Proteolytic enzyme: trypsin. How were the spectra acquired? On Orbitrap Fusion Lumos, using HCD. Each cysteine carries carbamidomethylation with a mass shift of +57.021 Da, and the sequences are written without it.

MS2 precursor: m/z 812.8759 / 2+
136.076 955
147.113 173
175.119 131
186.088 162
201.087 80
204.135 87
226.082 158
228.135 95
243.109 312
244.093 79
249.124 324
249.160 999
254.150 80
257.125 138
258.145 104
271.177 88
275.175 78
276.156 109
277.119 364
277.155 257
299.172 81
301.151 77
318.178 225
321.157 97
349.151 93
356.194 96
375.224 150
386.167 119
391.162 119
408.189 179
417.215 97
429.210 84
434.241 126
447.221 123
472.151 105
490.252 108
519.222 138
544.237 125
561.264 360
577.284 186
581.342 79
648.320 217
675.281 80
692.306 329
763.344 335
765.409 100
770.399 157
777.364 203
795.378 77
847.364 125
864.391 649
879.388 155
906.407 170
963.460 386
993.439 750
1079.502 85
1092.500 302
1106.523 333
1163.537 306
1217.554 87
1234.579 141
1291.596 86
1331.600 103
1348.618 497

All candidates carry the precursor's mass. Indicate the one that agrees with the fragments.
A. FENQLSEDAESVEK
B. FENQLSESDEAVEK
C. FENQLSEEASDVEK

Answer: C (FENQLSEEASDVEK). In terms of matched b and y ions, the counts are 12 for A, 12 for B and 15 for C.

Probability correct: 0.90
Identified fragments:
- y(1), 147.113
- y(2), 276.156
- y(3), 375.224
- y(4), 490.252
- y(5), 577.284
- y(6), 648.320
- y(7), 777.364
- y(8), 906.407
- y(9), 993.439
- y(10), 1106.523
- y(11), 1234.579
- y(12), 1348.618
- b(2), 277.119
- b(3), 391.162
- b(4), 519.222
- y(2)-H2O, 258.145
- y(11)-NH3, 1217.554
- a(2), 249.124
- internal NQL, 356.194